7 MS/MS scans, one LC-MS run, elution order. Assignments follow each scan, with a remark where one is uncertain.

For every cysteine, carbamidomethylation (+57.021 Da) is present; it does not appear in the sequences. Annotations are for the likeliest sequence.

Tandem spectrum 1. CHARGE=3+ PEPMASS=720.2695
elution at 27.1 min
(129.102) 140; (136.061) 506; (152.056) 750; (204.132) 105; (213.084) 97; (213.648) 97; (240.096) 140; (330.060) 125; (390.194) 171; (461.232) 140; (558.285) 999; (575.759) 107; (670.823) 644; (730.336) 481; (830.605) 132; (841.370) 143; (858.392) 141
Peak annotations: 129.102 y1-H2O, 204.132 y2, 213.084 b2-H2O, 390.194 y4, 461.232 y5, 558.285 y6, 730.336 y8, 841.370 y9-NH3, 858.392 y9
First choice: ETEEQDSDS[Phospho]AEQGDPAGEGK
Match probability: 35%
Also possible: ETEEQDS[Phospho]DSAEQGDPAGEGK [35%]; ET[Phospho]EEQDSDSAEQGDPAGEGK [20%]
Protein match: Tripartite motif-containing protein 16 (TRIM16, O95361) | Taxon: Homo sapiens

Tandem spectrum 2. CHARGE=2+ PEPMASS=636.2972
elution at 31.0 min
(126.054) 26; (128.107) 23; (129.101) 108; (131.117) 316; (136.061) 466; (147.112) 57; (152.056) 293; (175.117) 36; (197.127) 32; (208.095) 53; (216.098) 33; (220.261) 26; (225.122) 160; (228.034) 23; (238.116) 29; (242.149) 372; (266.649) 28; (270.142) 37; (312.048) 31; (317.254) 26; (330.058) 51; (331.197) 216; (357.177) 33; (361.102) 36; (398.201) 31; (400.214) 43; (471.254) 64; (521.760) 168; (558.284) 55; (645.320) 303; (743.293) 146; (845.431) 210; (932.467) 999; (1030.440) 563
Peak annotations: 129.101 y1-H2O, 147.112 y1, 216.098 int(QS), 225.122 b2-NH3, 242.149 b2, 331.197 y3, 398.201 b4-H2O, 400.214 y4-H3PO4, 471.254 y5-H3PO4, 558.284 y6-H3PO4, 645.320 y7-H3PO4, 743.293 y7, 845.431 y9-H3PO4, 932.467 y10-H3PO4, 1030.440 y10
First choice: IQSSLSSAS[Phospho]PSK
Match probability: 98%
Chemical formula: C49H87N14O23P | Share of listed intensity explained: 66% | Protein match: ORC ubiquitin ligase 1 (OBI1, Q5W0B1) | Taxon: Homo sapiens

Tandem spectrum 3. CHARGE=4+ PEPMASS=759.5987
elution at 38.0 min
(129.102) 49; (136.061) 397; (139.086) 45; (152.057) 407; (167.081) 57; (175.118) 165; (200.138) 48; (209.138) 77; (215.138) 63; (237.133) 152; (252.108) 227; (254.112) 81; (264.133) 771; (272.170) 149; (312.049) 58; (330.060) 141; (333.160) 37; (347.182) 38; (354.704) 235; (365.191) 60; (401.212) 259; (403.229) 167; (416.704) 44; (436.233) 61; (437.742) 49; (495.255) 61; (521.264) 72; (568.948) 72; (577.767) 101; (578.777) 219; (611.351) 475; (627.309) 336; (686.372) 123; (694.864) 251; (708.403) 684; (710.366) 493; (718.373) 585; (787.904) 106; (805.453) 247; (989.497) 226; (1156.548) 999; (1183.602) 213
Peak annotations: 175.118 y1, 252.108 b2, 347.182 b3-H2O, 354.704 y6^2+, 365.191 b3, 401.212 y3, 403.229 y7^2+, 416.704 b8^2+, 436.233 b4, 437.742 y8-H3PO4^2+, 495.255 y9-H3PO4^2+, 611.351 y5, 708.403 y6, 805.453 y7, 989.497 y9-H3PO4
First choice: HNIAGTTHSGAEKDVDVSEDS[Phospho]PPPLPER
Match probability: 90%
Chemical formula: C124H196N37O50P | Share of listed intensity explained: 33% | Protein match: Tyrosine-protein phosphatase non-receptor type 12 (PTPN12, Q05209) | Taxon: Homo sapiens

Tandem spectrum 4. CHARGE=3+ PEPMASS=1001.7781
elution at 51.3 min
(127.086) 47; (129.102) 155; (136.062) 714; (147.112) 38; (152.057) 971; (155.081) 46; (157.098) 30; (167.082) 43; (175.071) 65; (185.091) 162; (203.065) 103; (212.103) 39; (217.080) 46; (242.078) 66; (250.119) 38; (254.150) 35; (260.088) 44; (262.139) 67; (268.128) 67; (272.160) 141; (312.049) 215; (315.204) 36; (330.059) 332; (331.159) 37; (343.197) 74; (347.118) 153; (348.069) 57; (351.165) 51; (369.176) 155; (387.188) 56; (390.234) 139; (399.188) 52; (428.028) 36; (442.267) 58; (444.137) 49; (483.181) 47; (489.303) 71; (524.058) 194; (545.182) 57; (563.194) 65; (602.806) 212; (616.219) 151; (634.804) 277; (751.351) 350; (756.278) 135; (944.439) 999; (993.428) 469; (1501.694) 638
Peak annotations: 129.102 y1-H2O, 147.112 y1, 157.098 int(PS-CO), 167.082 int(PS-H2O), 175.071 a2, 185.091 int(PS), 203.065 b2, 217.080 int(DT), 242.078 b3-H2O, 254.150 int(SAI-H2O), 260.088 b3, 262.139 y2, 272.160 int(SAI), 331.159 int(TASA), 343.197 int(VKD), 347.118 b4, 390.234 y3, 399.188 int(PSVD), 442.267 int(VVKD), 444.137 b5-H2O, 489.303 y4, 545.182 b6-H2O, 563.194 b6, 616.219 b7-H2O, 751.351 y14-H2O^2+, 944.439 y18-H3PO4^2+, 993.428 y18^2+, 1501.694 y14-H2O
First choice: DSGSDTASAIIPSTT[Phospho]PSVDSDDESVVKDK
Match probability: 30%
Also possible: DSGSDTASAIIPSTTPSVDSDDES[Phospho]VVKDK [25%]; DSGSDTASAIIPSTTPSVDS[Phospho]DDESVVKDK [15%]; DSGSDTASAIIPSTTPS[Phospho]VDSDDESVVKDK [10%]; anything else [20%]

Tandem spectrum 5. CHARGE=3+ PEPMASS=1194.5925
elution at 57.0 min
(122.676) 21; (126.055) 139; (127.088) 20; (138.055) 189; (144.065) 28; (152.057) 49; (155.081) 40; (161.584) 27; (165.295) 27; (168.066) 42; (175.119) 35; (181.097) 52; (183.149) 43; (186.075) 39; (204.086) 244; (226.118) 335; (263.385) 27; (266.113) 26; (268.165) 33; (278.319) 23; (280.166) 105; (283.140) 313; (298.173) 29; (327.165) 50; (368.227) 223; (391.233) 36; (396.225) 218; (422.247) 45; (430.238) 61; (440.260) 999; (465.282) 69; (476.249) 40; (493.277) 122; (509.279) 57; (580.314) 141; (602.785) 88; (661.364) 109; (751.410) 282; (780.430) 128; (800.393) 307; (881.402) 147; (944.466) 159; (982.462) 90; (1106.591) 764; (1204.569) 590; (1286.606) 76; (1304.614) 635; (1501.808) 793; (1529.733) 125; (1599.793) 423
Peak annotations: 127.088 int(GP-CO), 155.081 int(GP), 175.119 y1, 226.118 b3-H2O, 268.165 int(GPL), 283.140 int(PQG), 327.165 int(PTQ), 396.225 int(QGPL), 440.260 y4, 493.277 int(PQGPL), 509.279 y5-H3PO4, 580.314 y6-H3PO4, 602.785 y11^2+, 751.410 y15-H3PO4^2+, 780.430 y8-H3PO4, 800.393 y15^2+, 881.402 b8, 982.462 b9, 1106.591 y11-H3PO4, 1204.569 y11, 1286.606 b13-H2O, 1304.614 b13, 1501.808 y15-H3PO4, 1529.733 b15, 1599.793 y15
First choice: VSGEEELHTGPPAPQGPLSVPQGLPTQSLAS[Phospho]PPAR
Match probability: 90%
Chemical formula: C153H246N43O54P | Share of listed intensity explained: 79% | Protein match: Serine/threonine-protein phosphatase 6 regulatory subunit 1 (PPP6R1, Q9UPN7) | Taxon: Homo sapiens

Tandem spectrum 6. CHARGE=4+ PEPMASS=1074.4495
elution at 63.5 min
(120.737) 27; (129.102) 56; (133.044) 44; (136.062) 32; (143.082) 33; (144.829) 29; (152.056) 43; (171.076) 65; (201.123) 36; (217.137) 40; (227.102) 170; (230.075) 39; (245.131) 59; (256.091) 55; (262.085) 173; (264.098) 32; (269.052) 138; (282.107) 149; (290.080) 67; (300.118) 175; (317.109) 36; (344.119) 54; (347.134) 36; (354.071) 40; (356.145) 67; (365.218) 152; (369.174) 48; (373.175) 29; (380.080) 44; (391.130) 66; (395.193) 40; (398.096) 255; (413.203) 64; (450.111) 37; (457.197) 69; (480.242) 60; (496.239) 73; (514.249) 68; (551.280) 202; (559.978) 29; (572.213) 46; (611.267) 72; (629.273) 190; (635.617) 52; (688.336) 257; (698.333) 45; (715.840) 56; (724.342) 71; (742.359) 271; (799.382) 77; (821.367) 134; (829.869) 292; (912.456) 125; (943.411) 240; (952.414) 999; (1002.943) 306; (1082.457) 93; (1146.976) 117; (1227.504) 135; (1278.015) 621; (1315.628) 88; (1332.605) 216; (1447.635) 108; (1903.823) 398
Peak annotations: 129.102 y1-H2O, 133.044 imm C(cam), 171.076 b2-H3PO4, 201.123 y2-NH3, 227.102 int(PE), 230.075 int(DN), 262.085 int(TC), 269.052 b2, 290.080 int(CE), 300.118 b3-H3PO4, 317.109 int(DNS), 356.145 int(PEE), 365.218 y3, 380.080 b3-H2O, 391.130 int(TCE), 398.096 b3, 413.203 b4-H3PO4, 450.111 int(CEC), 480.242 y4, 514.249 b5-H3PO4, 551.280 y5, 629.273 b6-H3PO4, 688.336 y6, 742.359 b7-H3PO4, 799.382 b8-H3PO4, 912.456 b9-H3PO4, 943.411 y17-H2O^2+, 952.414 y17^2+, 1002.943 y18^2+, 1227.504 y21^2+, 1278.015 y22^2+, 1332.605 y12, 1447.635 y13, 1903.823 y17
First choice: S[Phospho]TELTDLGLDSLDNSVTCECTPEETDSSENNLHADFAK
Match probability: 70%
Also possible: ST[Phospho]ELTDLGLDSLDNSVTCECTPEETDSSENNLHADFAK [20%]
Protein match: Dedicator of cytokinesis protein 10 (DOCK10, Q96BY6) | Taxon: Homo sapiens

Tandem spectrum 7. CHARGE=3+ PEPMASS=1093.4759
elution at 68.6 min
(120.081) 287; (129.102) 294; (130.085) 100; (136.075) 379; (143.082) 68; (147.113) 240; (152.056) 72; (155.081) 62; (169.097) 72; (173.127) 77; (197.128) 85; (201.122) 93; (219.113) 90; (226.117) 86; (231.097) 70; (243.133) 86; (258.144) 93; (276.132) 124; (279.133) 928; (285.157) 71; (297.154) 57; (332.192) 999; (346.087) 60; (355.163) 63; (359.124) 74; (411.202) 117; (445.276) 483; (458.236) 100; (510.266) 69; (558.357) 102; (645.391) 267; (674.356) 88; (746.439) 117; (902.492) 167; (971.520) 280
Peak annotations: 120.081 imm F, 129.102 y1-H2O, 130.085 y1-NH3, 136.075 imm Y, 143.082 int(AA), 147.113 y1, 173.127 int(VT-CO), 201.122 int(VT), 219.113 b2, 231.097 int(TE), 243.133 int(EL), 258.144 y2-NH3, 276.132 b3, 332.192 y3, 346.087 int(DDD), 445.276 y4, 558.357 y5, 645.391 y6, 746.439 y7, 902.492 y9-H3PO4
First choice: FAGYVTSIAATELEDDDDDYSS[Phospho]STSLLGQK
Match probability: 50%
Also possible: FAGYVTSIAATELEDDDDDYSSS[Phospho]TSLLGQK [30%]; anything else [20%]

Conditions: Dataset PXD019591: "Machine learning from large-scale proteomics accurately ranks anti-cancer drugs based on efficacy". The biological material was derived from Homo sapiens. Sample conditions: material: cancer cell line. Protease: trypsin. The instrument in this experiment was Q Exactive Plus.